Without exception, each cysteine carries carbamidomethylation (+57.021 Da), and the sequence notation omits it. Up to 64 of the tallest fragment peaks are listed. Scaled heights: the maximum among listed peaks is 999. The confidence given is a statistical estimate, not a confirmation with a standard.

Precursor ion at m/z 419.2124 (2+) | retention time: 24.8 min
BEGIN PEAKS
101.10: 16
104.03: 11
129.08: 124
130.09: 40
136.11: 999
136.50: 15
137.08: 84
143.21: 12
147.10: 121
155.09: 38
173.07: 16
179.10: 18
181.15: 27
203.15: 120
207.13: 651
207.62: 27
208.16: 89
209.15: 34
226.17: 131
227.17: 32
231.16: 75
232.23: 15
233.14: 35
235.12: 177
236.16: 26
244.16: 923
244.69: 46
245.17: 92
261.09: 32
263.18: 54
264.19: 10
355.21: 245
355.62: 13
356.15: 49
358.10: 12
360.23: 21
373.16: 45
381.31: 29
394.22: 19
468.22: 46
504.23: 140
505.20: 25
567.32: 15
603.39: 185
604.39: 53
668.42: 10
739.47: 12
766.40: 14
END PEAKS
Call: AYVMEPK - almost certain
Molecular formula: C38H60N8O11S
Calculated mass: 836.4102 Da
Cleavages seen: 5 of 6
Organism: Chlamydomonas reinhardtii
Measured neutral mass: 836.410 Da
Interpreted peaks: 104.03 is immonium M; 129.08 is y1-18; 136.11 is immonium Y; 147.10 is y1; 207.13 is a2; 226.17 is y2-18; 235.12 is b2; 244.16 is y2; 355.21 is y3-18; 373.16 is y3; 504.23 is y4; 505.20 is y4 isotope; 603.39 is y5; 604.39 is y5 isotope

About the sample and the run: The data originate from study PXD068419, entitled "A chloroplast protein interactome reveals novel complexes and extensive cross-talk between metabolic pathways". The sample under study is from Chlamydomonas reinhardtii. Conditions of this sample: material: cells; genotype: expressing Venus-3xFLAG-tagged chloroplast protein; treatment: anti-FLAG affinity purification; medium: TP medium, air bubbling, 150 umol photons m-2 s-1 light; extract: FLAG pull-down eluate, in-gel tryptic digest. Enzyme used for proteolysis: trypsin. These spectra were measured on Orbitrap Fusion Lumos. The fragment scans are low resolution (about ±0.5 m/z).